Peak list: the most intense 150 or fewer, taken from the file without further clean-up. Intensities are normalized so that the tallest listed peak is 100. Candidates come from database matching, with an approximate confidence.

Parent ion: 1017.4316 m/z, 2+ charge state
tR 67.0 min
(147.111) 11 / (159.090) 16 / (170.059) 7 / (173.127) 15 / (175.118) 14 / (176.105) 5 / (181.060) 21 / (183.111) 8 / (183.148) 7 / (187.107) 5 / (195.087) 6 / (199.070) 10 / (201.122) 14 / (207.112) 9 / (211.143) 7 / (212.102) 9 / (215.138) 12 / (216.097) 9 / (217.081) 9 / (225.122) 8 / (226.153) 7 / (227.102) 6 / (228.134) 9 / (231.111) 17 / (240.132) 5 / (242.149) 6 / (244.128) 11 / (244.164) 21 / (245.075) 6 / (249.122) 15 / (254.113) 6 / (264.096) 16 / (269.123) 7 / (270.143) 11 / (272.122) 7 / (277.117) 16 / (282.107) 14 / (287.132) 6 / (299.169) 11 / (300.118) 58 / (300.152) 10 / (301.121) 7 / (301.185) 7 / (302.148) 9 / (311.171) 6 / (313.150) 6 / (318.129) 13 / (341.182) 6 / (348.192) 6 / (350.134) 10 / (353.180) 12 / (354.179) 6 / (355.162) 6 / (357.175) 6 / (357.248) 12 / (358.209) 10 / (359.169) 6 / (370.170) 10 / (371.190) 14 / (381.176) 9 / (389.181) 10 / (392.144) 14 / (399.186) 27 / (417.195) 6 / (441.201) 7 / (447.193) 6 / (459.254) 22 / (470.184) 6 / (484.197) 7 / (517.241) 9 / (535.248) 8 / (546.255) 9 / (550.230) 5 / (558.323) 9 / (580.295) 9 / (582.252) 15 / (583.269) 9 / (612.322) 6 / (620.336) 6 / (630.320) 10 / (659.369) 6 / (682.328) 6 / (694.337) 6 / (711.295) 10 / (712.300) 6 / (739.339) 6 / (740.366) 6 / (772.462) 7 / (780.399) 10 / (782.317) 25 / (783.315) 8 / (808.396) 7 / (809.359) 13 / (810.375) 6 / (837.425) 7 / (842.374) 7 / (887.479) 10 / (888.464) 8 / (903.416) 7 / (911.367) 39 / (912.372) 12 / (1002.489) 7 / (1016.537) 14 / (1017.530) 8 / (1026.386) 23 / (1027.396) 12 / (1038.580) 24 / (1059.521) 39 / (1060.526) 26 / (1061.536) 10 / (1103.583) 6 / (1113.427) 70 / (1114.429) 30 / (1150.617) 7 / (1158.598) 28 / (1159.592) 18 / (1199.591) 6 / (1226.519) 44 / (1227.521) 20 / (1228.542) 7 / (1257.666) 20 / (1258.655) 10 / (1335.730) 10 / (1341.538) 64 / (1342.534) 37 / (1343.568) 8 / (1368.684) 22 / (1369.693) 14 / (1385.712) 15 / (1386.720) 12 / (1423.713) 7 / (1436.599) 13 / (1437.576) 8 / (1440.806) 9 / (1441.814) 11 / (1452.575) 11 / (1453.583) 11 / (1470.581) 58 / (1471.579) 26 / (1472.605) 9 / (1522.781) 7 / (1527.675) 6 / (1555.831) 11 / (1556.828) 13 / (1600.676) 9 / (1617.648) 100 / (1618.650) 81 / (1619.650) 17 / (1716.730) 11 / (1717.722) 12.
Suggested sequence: ESTVFEDLSDEAERDEY
Chance of being right: 99%
Close rivals: none
Modified residues: none; Chemical formula: C85H124N20O38; Theoretical neutral mass: 2032.8385 Da; Explained intensity: 44%; Bond coverage: 12 of 16; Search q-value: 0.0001; Taxon: Homo sapiens; Measured neutral mass: 2032.849 Da
Assigned peaks: 199.070 [b2-H2O+] | 217.081 [b2+] | 300.118 [b3-H2O+] | 301.121 [b3-H2O+ isotope] | 318.129 [b3+] | 348.192 [int. TVF] | 392.144 [int. FED] | 399.186 [b4-H2O+] | 417.195 [b4+] | 546.255 [b5-H2O+] | 582.252 [y4+] | 711.295 [y5+] | 712.300 [y5+ isotope] | 782.317 [y6+] | 783.315 [y6+ isotope] | 903.416 [b8-H2O+] | 911.367 [y7+] | 912.372 [y7+ isotope] | 1026.386 [y8+] | 1027.396 [y8+ isotope] | 1113.427 [y9+] | 1114.429 [y9+ isotope] | 1226.519 [y10+] | 1227.521 [y10+ isotope] | 1341.538 [y11+] | 1342.534 [y11+ isotope] | 1452.575 [b13+] | 1453.583 [b13+ isotope] | 1470.581 [y12+] | 1471.579 [y12+ isotope] | 1617.648 [y13+] | 1618.650 [y13+ isotope] | 1619.650 [y13+ 2nd isotope] | 1716.730 [y14+] | 1717.722 [y14+ isotope]

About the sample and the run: The analysed material came from Homo sapiens. Protein digestion was performed with trypsin. Precursors were fragmented using HCD; instrument: Q Exactive.